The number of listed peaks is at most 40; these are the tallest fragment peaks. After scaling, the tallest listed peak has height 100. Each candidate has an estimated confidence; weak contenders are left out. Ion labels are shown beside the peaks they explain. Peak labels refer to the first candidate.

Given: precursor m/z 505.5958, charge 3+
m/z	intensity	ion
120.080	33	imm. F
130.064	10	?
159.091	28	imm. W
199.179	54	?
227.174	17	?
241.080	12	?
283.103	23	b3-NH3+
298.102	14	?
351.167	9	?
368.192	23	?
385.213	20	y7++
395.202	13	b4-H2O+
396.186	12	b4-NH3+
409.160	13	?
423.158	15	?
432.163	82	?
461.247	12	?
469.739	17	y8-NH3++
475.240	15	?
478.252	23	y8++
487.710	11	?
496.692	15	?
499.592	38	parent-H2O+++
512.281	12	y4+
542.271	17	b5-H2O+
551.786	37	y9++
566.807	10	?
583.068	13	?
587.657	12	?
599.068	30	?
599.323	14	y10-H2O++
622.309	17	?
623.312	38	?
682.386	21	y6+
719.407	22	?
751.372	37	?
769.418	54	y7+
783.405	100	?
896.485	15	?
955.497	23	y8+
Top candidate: QGNIFWSGLHEVK
Confidence in the match: fairly confident, 90%
PTMs: none
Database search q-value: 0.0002
Source protein: BY PROTMAP: gi|472587622|gb|EMS25118.1| kinesin family member 4/7/21/27 [Rhodosporidium toruloides NP11] gi|647398671|emb|CDR42794.1| RHTO0S07e04192g1_1 [Rhodosporidium toruloides] (FGENESH: predicted gene_7.112, A0A0K3CKY8)
Location: 219-231
Taxon: Rhodotorula toruloides
Neutral mass: 1513.766 Da
Order not shown by the fragments: Q1-I4, G8-L9, H10-K13

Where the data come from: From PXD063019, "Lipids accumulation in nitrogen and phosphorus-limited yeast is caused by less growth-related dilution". Species listed for the study: Yarrowia lipolytica and Rhodotorula toruloides. Sample details: strain: IFO0880; material: cells; method: label-free data-dependent acquisition, Orbitrap Fusion Lumos. Digestion was done with trypsin. Fragmented by HCD.